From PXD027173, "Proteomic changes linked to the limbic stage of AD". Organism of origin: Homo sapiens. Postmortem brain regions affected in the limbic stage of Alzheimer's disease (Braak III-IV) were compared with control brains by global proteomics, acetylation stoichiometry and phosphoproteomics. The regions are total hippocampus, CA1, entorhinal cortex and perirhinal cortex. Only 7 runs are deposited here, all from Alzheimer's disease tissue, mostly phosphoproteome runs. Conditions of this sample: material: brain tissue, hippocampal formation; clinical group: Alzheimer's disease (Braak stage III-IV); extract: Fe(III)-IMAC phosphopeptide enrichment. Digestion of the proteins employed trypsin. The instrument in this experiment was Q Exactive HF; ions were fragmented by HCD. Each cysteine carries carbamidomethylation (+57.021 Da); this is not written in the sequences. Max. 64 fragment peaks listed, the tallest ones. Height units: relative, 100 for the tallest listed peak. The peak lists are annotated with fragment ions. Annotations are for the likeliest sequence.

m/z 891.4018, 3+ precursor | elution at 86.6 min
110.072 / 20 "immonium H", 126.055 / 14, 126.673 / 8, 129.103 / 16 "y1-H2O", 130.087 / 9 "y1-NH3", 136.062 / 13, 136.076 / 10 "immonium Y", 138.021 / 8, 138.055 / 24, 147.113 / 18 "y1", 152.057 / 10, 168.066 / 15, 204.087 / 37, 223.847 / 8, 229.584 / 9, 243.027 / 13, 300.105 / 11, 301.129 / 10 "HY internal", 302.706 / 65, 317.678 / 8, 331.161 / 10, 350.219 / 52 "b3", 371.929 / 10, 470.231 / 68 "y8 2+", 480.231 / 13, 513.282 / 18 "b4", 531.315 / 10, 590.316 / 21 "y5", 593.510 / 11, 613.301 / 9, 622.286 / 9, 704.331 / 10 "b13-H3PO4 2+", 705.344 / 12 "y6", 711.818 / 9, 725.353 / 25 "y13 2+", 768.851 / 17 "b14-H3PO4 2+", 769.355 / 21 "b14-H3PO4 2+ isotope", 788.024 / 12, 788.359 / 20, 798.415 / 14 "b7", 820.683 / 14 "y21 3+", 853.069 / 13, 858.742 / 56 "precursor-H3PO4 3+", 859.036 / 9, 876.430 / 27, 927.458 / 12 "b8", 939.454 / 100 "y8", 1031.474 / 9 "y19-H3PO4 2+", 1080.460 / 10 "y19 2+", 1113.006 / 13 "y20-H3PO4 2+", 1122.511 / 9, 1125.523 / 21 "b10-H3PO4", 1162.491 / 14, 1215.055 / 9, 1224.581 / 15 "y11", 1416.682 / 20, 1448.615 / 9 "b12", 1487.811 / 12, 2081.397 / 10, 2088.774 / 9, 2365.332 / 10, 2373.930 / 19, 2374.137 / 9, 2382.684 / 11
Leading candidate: VLHYGDLEES(+79.97)PQGEVPHDSLQDK (0.99)
PTMs: phosphorylation on S10
Chemical formula: C112H171N30O44P
Monoisotopic mass: 2671.1803 Da
Error: +1.2 ppm
Explained intensity: 53%
Backbone bonds with an ion: 11 of 22
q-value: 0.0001
Source protein: Engulfment and cell motility protein 1 (ELMO1, Q92556)
Location: 585-607
Organism: Homo sapiens
Order taken from the database: V1-L2, G5-L7, E9-S10, P11-Q12, G13-V15, P16-H17, S19-D22